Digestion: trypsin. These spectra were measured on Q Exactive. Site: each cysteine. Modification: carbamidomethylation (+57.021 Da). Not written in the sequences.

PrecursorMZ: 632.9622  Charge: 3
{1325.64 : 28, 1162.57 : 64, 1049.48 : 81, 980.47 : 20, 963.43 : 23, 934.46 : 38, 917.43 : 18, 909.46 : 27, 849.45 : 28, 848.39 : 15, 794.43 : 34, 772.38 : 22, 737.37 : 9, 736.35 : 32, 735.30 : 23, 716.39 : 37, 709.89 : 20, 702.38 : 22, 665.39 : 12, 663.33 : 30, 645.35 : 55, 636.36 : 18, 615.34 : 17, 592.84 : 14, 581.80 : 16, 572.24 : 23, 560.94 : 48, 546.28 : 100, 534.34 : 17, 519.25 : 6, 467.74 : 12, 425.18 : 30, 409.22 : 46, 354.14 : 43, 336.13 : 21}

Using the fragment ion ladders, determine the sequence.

The precursor, m/z 632.9622 with charge state 3+, has neutral mass 1895.865 Da.

y fragments, read from the C-terminus, starting with one water and one proton (19.018):
y? 409.22: +390.20 = an unread stretch
y? 546.28: +137.06 = H
y? 645.35: +99.07 = V
y? 716.39: +71.04 = A
y? 934.46: +218.07 = tentatively A + M(+15.99), or M + S, order unknown
y? 1049.48: +115.02 = D
y? 1162.57: +113.09 = L/I
y? 1325.64: +163.07 = Y
What remains between the final y ion and the whole peptide (MH+)? 571.23 = an unread stretch

b series, read from the N-terminus, beginning at a proton (1.007):
b? 354.14: +353.13 = an unread stretch
b? 425.18: +71.04 = A
b? 572.24: +147.06 = F
b? 735.30: +163.06 = Y
b? 848.39: +113.09 = L/I
b? 963.43: +115.04 = D

Reading, N- to C-terminus: {353.13}AFYLD{218.07}AVH{390.20} (unresolved stretches are given as masses). Each L may be isoleucine.

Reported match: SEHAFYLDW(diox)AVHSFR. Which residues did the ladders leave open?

The gap of 353.13 is SEH, calculated 353.134.
The gap of 218.07 is W(diox), calculated 218.069.
The gap of 390.20 is SFR, calculated 390.202.
Its calculated mass is 1895.859 Da, and the precursor gives 1895.865.

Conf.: strong
Ion assignments: 336.13 = b(3)-H2O, 354.14 = b(3), 409.22 = y(3), 425.18 = b(4), 467.74 = y(7)++, 546.28 = y(4), 560.94 = y(13)+++, 572.24 = b(5), 581.80 = y(9)++, 645.35 = y(5), 663.33 = y(10)++, 716.39 = y(6), 735.30 = b(6), 772.38 = y(12)++, 848.39 = b(7), 917.43 = y(7)-NH3, 934.46 = y(7), 963.43 = b(8), 1049.48 = y(8), 1162.57 = y(9), 1325.64 = y(10)